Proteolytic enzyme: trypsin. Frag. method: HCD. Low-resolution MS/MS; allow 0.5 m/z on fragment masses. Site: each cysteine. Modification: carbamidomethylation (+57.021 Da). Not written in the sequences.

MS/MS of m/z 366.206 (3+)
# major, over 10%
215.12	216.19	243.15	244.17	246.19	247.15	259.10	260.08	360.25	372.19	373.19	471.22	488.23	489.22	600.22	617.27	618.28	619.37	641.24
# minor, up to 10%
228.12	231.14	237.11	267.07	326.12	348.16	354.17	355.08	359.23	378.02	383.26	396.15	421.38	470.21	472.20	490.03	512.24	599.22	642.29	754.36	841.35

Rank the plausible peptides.
LAASLEEHVK
Conf.: 0.99

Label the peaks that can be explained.
y_2	246.19
p-H2O+++	360.25
y_6++	378.02
y_3	383.26
y_7++	421.38
y_4	512.24
y_5	641.24
y_5 13C	642.29
y_6	754.36
y_7	841.35